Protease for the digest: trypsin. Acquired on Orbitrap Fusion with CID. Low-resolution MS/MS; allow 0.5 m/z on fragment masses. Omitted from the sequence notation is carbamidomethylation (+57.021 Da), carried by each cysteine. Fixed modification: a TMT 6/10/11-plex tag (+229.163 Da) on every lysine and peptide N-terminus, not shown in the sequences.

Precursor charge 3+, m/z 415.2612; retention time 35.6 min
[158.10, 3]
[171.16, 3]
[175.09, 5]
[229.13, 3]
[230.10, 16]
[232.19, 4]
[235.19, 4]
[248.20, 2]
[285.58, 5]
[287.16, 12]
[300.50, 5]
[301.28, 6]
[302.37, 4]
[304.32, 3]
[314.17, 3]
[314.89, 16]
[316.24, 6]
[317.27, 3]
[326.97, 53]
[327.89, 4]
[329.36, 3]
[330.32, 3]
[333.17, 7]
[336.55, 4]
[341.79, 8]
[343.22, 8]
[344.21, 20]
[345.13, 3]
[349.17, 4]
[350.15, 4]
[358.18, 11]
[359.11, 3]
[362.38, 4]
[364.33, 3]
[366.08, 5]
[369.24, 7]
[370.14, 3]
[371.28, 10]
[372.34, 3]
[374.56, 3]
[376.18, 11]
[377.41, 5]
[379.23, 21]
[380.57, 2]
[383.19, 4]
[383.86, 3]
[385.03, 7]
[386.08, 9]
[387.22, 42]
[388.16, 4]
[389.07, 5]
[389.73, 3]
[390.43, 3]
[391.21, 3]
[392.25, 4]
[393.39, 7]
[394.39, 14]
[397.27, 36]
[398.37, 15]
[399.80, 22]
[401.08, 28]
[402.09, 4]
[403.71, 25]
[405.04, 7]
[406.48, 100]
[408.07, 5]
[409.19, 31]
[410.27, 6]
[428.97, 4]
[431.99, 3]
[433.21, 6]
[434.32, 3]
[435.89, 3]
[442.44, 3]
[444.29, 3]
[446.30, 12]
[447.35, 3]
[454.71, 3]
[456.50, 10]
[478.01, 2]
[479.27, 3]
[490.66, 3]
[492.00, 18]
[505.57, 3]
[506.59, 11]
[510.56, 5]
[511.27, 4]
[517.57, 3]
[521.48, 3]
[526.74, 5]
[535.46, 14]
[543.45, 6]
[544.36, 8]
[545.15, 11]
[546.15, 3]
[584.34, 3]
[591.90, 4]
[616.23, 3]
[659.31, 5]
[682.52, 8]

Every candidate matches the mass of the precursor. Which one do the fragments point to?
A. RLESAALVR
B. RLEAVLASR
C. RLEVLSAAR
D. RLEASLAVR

Final answer: B, RLEAVLASR. Ion matches (b and y): 10 for A, 12 for B, 8 for C and 10 for D.

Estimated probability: 99%
Ions assigned: 446.30 = y4, 545.15 = y5, 616.23 = y6, 386.08 = b1, 399.80 = b5^2+, 456.50 = b6^2+, 492.00 = b7^2+, 535.46 = b8^2+, 358.18 = a1, 314.89 = b3^2+ or y3-H2O, 409.19 = prec-H2O^3+, 447.35 = y4 iso1, 546.15 = y5 iso1